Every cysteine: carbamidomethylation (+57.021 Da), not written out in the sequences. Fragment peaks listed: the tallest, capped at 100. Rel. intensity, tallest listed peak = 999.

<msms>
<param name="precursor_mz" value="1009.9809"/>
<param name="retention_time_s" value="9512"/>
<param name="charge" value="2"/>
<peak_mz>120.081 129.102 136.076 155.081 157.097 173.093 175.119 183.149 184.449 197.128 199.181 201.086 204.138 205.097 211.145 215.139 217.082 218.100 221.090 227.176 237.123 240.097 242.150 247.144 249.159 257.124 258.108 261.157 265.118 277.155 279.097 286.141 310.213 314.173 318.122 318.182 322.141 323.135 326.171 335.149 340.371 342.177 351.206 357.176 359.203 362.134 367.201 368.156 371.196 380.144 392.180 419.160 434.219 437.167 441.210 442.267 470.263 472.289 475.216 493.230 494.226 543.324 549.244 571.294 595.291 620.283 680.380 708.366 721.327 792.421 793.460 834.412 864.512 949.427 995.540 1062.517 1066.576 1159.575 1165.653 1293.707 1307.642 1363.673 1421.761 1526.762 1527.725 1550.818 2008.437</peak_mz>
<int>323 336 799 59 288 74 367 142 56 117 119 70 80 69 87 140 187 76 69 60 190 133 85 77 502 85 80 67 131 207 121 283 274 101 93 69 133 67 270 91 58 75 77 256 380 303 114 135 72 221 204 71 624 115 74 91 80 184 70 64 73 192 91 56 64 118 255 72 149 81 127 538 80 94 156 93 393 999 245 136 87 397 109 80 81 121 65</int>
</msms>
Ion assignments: y1 = 175.119; y2 = 335.149; y3 = 434.219; y4 = 549.244; y5 = 620.283; y6 = 721.327; y7 = 834.412; y8 = 949.427; y8 2+ = 475.216; y9 = 1062.517; y10 = 1159.575; y12 = 1363.673; b2 = 277.155; b3 = 392.180; b4 = 493.230; y2-NH3 = 318.122; y10-H2O 2+ = 571.294; a2 = 249.159; internal ADV = 286.141; internal TYG = 322.141; internal PLD = 326.171; internal YDT-H2O = 362.134; internal YDT = 380.144; internal DTYG = 437.167; immonium F = 120.081; immonium Y = 136.076
Peptide matches:
- LYDTYGFPLDLTADVCR, 99%
Mods: only the fixed ones
Chemical formula: C91H135N21O29S
Monoisotopic mass: 2017.9455 Da
Matched intensity: 49%
Source protein: Alanine--tRNA ligase (alaS, B4EUV7)
Protein positions: 398-414
Precursor neutral mass: 2017.947 Da
Order not shown by the fragments: L1-Y2, G6-F7

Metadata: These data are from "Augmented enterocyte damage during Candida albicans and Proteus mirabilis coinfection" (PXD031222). Species in the dataset: Candida albicans and Proteus mirabilis HI4320. The sample: strain: HI4320; medium: KBM cell culture medium; treatment: none (unconditioned medium); time: 5 h. Enzyme: trypsin. The instrument was Q Exactive HF.